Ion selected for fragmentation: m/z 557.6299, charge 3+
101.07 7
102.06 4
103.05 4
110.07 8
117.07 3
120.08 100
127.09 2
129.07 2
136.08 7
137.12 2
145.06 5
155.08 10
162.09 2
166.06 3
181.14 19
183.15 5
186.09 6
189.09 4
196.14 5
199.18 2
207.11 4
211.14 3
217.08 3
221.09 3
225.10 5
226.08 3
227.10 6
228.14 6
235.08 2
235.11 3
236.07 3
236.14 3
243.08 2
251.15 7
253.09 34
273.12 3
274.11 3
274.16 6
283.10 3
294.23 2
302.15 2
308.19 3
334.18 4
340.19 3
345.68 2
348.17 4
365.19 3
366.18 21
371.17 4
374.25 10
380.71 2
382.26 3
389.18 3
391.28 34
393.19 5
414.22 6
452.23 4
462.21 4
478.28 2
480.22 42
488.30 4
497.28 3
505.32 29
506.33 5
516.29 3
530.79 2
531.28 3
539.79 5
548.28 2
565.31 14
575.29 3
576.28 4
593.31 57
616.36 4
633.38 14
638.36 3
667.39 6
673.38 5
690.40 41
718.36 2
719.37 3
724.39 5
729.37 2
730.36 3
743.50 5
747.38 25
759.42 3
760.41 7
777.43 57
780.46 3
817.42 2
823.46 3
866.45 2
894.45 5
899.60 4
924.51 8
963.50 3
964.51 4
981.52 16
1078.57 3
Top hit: DHINLPGFSGQNPLR(+6) [99%]
Formula: C67[13C]6H113N23O22
Calculated mass: 1669.8632 Da
Share of listed intensity explained: 82%
Observed mass: 1669.868 Da
Explained peaks:
m/z 101.07: immonium Q
m/z 110.07: immonium H
m/z 117.07: internal SG-CO
m/z 120.08: immonium F
m/z 127.09: internal PG-CO
m/z 145.06: internal SG
m/z 155.08: internal PG
m/z 181.14: y1+
m/z 183.15: internal LP-CO
m/z 186.09: internal GQ
m/z 196.14: y3++
m/z 207.11: internal FS-CO
m/z 211.14: internal LP
m/z 225.10: a2+
m/z 228.14: internal IN
m/z 235.08: b2-H2O+
m/z 235.11: internal FS
m/z 251.15: internal HI
m/z 253.09: b2+
m/z 273.12: internal SGQ
m/z 294.23: y2+
m/z 302.15: internal PGF
m/z 345.68: b6++
m/z 348.17: b3-H2O+
m/z 365.19: b7-H2O++
m/z 366.18: b3+
m/z 374.25: y3-NH3+
m/z 380.71: y7-NH3++
m/z 389.18: internal PGFS
m/z 391.28: y3+
m/z 452.23: a4+
m/z 462.21: b4-H2O+
m/z 478.28: internal HINL
m/z 480.22: b4+
m/z 488.30: y4-NH3+
m/z 505.32: y4+
m/z 530.79: y10-H2O++
m/z 531.28: y10-NH3++
m/z 539.79: y10++
m/z 565.31: a5+
m/z 575.29: b5-H2O+
m/z 576.28: b5-NH3+
m/z 593.31: b5+
m/z 616.36: y5-NH3+
m/z 633.38: y5+
m/z 673.38: y6-NH3+
m/z 690.40: y6+
m/z 729.37: b7-H2O+
m/z 747.38: b7+
m/z 759.42: y7-H2O+
m/z 760.41: y7-NH3+
m/z 777.43: y7+
m/z 894.45: b8+
m/z 924.51: y8+
m/z 964.51: y9-NH3+
m/z 981.52: y9+

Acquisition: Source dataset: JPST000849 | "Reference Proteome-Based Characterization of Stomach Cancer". The material is from Homo sapiens. Recorded for this sample: strain: SNU-16; material: cells; health: stomach cancer; fraction: fraction 6. The peptides result from digestion with trypsin. Spectra were recorded on Q Exactive using HCD fragmentation.